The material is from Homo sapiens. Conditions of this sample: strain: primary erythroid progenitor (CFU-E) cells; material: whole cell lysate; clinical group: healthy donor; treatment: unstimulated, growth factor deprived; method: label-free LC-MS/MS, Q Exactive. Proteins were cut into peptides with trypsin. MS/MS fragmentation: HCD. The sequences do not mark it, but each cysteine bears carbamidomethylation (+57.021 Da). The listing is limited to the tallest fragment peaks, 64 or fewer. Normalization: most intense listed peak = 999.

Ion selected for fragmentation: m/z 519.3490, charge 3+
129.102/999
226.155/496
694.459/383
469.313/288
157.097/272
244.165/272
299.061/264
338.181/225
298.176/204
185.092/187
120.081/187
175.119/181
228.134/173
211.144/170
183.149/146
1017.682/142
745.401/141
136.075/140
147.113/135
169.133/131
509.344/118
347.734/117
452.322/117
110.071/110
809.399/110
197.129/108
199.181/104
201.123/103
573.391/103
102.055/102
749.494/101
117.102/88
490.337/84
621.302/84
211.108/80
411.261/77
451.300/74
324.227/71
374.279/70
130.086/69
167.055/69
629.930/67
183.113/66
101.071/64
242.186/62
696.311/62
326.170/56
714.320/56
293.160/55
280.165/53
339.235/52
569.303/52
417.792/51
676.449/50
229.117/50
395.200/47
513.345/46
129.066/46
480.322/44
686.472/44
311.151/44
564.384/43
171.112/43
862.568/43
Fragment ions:
- y1, 147.113
- y2, 244.165
- y4, 469.313
- y6, 694.459
- y6++, 347.734
- y9, 1017.682
- y9++, 509.344
- y10++, 573.391
- y11++, 629.930
- y12++, 686.472
- y13+++, 490.337
- b2, 185.092
- b3, 298.176
- b4, 411.261
- b7, 749.494
- b8, 862.568
- b9++, 480.322
- y1-H2O, 129.102
- y1-NH3, 130.086
- y2-H2O, 226.155
- y4-H2O, 451.300
- b3-H2O, 280.165
- a2, 157.097
- precursor-H2O+++, 513.345
- internal-PII, 324.227
- internal-PIIK, 452.322
Candidate sequences:
* SPIIKPLIPKPKPK (near certain)
Calculated monoisotopic mass: 1555.0225 Da; Precursor mass error: +1.7 ppm; Cleavages seen: 11 of 13; Measured neutral mass: 1555.025 Da